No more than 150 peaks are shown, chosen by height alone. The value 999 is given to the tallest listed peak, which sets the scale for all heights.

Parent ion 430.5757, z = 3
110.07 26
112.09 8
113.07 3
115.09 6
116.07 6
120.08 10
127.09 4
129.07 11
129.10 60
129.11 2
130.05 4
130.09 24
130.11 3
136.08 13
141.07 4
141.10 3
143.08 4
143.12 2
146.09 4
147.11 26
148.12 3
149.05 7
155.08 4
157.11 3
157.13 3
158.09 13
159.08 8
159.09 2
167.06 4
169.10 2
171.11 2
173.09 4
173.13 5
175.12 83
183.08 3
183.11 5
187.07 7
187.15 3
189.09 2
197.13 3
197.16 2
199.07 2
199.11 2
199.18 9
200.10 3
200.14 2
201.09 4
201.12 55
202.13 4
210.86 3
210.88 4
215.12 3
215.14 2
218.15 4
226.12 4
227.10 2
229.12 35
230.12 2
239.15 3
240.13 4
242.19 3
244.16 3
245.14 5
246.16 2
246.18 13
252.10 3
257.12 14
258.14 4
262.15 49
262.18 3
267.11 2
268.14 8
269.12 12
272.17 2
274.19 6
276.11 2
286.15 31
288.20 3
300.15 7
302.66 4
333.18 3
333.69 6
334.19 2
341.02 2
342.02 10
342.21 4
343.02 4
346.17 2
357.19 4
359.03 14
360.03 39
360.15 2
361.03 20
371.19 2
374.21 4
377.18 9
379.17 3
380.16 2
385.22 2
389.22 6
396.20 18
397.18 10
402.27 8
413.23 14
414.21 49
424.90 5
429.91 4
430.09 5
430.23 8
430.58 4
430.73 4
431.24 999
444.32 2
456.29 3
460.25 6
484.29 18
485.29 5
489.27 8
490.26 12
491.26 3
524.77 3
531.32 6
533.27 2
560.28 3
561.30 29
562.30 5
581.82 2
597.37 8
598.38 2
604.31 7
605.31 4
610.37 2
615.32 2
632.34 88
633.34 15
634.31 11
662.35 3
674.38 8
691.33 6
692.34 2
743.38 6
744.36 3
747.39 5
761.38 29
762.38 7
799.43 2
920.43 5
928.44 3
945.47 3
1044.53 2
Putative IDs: {"KLKEEMEGVVK": "90%"}
Formula: C56H100N14O18S
Theoretical neutral mass: 1288.7061 Da
Bond coverage: 9 of 10
Taxon: Homo sapiens
Observed mass: 1288.705 Da
Stretches of unproven order: K1-L2
Annotated peaks:
129.10  y1-18
147.11  y1
130.09  y1-17
396.20  y7^2
246.18  y2
402.27  y4
531.32  y5
920.43  y8
424.90  precursor-17^3
173.13  y3^2
430.58  precursor^3
945.47  b8
662.35  y6
524.77  y9^2
928.44  b8-17
242.19  b2
148.12  y1+i
1044.53  b9
610.37  b5-18
Looks chimeric with: VEAALDSR [z=2] - y1 175.12, b2 229.12, y2 262.15, b3 300.15, b4 371.19, y3 377.18, y4 490.26, y5 561.30, y6 632.34, y7 761.38

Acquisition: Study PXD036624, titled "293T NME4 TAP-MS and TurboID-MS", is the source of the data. The sample is from Homo sapiens. Protein digestion was performed with trypsin. Mass spectrometer: Q Exactive HF. Fragmentation method: HCD.